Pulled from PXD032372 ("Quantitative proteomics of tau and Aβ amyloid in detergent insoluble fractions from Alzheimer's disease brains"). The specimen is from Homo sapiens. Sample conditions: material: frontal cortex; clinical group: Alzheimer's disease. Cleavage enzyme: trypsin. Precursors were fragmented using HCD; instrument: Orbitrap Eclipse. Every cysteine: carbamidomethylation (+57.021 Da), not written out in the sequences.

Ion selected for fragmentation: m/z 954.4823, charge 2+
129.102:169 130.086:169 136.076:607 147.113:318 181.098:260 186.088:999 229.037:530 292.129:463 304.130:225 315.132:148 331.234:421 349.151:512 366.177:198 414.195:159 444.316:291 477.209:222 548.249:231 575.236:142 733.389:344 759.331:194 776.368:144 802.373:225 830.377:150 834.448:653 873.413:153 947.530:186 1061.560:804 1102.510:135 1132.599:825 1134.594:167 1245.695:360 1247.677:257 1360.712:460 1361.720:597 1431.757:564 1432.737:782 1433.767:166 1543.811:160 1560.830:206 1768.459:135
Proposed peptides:
* ANYQADLANITCEIAIK: very strong
Molecular formula: C82H134N22O28S; Calculated mass: 1906.9459 Da; Precursor error: +2.2 ppm; Bond coverage: 13 of 16; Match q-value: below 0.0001; Protein's organism: Homo sapiens; Order not fixed by the main ion series: A1-N2, C12-E13, A15-I16
Peak identities:
- 186.09: b2
- 1132.60: y10
- 1061.56: y9
- 834.45: y7
- 136.08: imm. Y
- 1361.72: y12 M+1
- 1431.76: y13
- 349.15: b3
- 292.13: int(YQ)
- 1360.71: y12
- 331.23: y3
- 1245.70: y11
- 733.39: y6
- 147.11: y1
- 444.32: y4
- 548.25: b5
- 477.21: b4
- 759.33: b7-NH3
- 947.53: y8
- 129.10: y1-H2O
- 130.09: y1-NH3
- 414.20: int(DLAN)
- 830.38: b8-NH3
- 315.13: int(QAD)
- 776.37: b7